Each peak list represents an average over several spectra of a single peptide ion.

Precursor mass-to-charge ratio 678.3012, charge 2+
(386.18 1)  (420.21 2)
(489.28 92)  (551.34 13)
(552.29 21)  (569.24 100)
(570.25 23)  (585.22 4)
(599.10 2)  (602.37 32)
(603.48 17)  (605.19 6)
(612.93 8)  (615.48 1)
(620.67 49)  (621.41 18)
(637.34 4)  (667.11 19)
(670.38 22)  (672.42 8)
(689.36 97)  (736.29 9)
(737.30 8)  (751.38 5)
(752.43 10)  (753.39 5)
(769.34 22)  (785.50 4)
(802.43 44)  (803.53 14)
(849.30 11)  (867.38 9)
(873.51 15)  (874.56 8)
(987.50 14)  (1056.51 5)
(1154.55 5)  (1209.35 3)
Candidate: S(+79.97)NSNALSINNNK [0.50]; or SNS(+79.97)NALSINNNK [0.45]
These differ only in where the modification sits.
Fragment annotation, taking the likeliest candidate: 489.28 [y4], 602.37 [y5], 689.36 [y6], 802.43 [y7], 873.51 [y8], 987.50 [y9], 667.11 [b6], 867.38 [b8], 1209.35 [b11], 585.22 [y5-NH3], 672.42 [y6-NH3], 785.50 [y7-NH3], 1056.51 [y10-H2O], 569.24 [b6-H3PO4], 736.29 [b7-H2O], 769.34 [b8-H3PO4], 849.30 [b8-H2O], 570.25 [b6-H3PO4 M+1], 603.48 [y5 M+1], 803.53 [y7 M+1], 874.56 [y8 M+1]

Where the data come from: The material is from Plasmodium falciparum. Acquired with CID fragmentation. Fragment tolerance: 0.5 m/z.